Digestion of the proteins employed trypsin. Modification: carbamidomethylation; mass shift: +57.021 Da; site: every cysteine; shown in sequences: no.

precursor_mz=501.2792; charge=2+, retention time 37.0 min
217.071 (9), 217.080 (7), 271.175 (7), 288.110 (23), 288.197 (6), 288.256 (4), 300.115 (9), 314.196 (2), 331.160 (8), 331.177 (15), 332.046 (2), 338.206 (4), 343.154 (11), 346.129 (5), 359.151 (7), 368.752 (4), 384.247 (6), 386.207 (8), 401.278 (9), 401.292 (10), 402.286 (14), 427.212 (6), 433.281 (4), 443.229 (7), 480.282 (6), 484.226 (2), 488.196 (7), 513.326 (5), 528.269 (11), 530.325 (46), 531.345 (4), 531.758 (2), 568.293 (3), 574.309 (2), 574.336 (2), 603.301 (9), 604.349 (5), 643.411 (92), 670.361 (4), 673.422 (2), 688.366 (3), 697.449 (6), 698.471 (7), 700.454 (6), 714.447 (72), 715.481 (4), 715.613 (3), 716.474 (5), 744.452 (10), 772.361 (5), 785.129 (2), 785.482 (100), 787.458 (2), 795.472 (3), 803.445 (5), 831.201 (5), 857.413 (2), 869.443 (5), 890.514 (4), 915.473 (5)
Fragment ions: {"b2": 217.080, "y2-NH3": 271.175, "y2": 288.197, "a4": 331.160, "b4": 359.151, "y3": 401.292, "y4": 530.325, "y5": 643.411, "y6": 714.447, "y7": 785.482}
Assignment: SEAALELIR [firm, 99%]
Modified residues: none
Formula: C43H76N12O15
Monoisotopic mass: 1000.5553 Da
Precursor error: -11.4 ppm
Share of listed intensity explained: 55%
Cleavages seen: 6 of 8
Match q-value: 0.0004
Neutral mass: 1000.544 Da
Order taken from the database: S1-E2, I8-R9